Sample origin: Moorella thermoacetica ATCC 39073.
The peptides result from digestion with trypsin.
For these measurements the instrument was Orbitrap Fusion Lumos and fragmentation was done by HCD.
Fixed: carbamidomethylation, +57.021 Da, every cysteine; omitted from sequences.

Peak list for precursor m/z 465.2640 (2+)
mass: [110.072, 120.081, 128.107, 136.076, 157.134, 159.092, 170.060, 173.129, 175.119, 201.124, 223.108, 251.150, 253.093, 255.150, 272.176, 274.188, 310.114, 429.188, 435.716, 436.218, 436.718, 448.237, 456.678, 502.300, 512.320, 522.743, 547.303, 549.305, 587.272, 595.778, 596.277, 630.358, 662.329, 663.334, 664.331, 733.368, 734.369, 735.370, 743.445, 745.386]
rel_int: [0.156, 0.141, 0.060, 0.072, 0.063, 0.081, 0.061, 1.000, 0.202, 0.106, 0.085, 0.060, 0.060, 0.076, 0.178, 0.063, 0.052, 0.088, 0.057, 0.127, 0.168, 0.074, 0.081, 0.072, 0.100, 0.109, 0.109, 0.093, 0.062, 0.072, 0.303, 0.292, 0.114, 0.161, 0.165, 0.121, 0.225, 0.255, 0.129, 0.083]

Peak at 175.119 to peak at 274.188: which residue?
The two peaks differ by 99.069; this matches valine (V), residue mass 99.068.

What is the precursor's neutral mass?
928.513 Da, where the mass equals 2 times (m/z − 1.00728).

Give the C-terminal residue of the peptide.
Arginine (R).

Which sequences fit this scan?
WIQVEVR (0.99)

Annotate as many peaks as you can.
159.092 immonium W
175.119 y1
272.176 a2
274.188 y2
502.300 y4
630.358 y5
743.445 y6

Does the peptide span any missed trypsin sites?
No, none.

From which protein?
TIGR02677 family protein (Moth_0488, Q2RL71), residues 104 to 110; number of other genes with the same peptide: 3.